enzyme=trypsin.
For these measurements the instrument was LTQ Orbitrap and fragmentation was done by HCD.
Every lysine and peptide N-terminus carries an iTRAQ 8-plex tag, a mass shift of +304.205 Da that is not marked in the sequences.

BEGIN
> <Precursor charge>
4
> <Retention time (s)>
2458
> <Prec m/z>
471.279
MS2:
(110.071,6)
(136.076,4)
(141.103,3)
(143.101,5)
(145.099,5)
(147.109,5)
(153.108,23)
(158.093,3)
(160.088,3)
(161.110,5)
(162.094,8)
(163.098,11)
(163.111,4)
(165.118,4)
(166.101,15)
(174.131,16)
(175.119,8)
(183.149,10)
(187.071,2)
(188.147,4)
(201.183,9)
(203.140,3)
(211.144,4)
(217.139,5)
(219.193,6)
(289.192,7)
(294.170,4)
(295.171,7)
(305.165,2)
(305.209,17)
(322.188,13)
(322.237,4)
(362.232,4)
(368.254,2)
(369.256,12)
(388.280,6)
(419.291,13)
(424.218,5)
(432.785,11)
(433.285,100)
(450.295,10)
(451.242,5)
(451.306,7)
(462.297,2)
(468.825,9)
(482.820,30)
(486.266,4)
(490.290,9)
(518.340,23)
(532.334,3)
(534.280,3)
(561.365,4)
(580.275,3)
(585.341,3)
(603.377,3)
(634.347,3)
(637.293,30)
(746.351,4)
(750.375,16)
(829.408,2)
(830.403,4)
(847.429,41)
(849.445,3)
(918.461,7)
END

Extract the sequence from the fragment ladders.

For precursor m/z 471.279 and charge 4+: neutral mass 1881.087 Da.

In the y series, reading runs from the C-terminus and begins at water plus a proton (19.018):
y1 175.119: +156.101 = R
y2 322.188: +147.069 = F
y4 580.275: +258.087 = tentatively E + E
y5 637.293: +57.018 = G
y6 750.375: +113.082 = L/I
y7 847.429: +97.054 = P
y8 918.461: +71.032 = A
From the final y ion to the full peptide (MH+): 963.63 = an unresolved gap

From these steps alone: [gap 963.63]APLG[gap 258.087]FR. Each L may be isoleucine.

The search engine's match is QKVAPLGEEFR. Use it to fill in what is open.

963.63 = (itraq8)-QK(itraq8)V (calculated 963.633)
258.087 = EE (calculated 258.085)
The whole peptide comes to 1881.093 Da, against 1881.087 measured.

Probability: 99%
Interpreted peaks:
y1+ 175.119
y2+ 322.188
y4+ 580.275
y5+ 637.293
y6+ 750.375
y7+ 847.429
y7++ 424.218
y8+ 918.461
b2++ 433.285
b3++ 482.820
b4++ 518.340
y1-NH3+ 158.093
y2-NH3+ 305.165
y7-H2O+ 829.408
y7-NH3+ 830.403
int PL-CO 183.149
int GE 187.071
int PL 211.144
cleaved tag 305.209